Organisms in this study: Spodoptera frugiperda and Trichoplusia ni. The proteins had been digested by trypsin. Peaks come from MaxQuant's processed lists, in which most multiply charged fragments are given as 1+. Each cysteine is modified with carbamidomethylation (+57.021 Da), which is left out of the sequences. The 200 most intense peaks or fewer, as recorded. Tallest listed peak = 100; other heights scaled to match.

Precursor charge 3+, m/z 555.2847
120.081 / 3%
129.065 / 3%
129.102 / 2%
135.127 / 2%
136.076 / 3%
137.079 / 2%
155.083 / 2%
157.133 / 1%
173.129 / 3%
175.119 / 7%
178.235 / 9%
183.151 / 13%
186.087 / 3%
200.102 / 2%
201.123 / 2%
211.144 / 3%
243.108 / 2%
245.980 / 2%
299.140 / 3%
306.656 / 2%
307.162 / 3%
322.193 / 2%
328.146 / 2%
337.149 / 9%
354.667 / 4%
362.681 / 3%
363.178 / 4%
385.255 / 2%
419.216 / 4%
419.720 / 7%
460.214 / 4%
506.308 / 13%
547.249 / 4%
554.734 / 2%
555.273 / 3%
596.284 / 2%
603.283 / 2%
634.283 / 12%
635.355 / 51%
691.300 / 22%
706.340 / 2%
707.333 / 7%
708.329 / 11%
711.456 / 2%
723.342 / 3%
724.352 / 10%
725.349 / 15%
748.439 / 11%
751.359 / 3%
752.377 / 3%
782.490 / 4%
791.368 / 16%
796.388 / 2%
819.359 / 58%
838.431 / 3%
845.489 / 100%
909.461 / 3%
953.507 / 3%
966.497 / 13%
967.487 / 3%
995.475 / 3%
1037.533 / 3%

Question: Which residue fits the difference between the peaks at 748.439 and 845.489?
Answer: The residue matching the gap of 97.050 is proline (P), residue mass 97.053.

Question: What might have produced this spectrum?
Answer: {"SRTDSSGQPIEALFR": "99%"}

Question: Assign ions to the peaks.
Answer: y1 175.119, y4 506.308, y5 635.355, y6 748.439, y7 845.489, b4 460.214, b5 547.249, b6 634.283, b7 691.300, b8 819.359, b7-H2O++ 337.149, a8 791.368, internal PI-CO 183.151, internal GQ 186.087, internal PI 211.144, F immonium 120.081

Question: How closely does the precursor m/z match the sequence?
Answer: Calc. m/z 555.2848, error -0.2 ppm.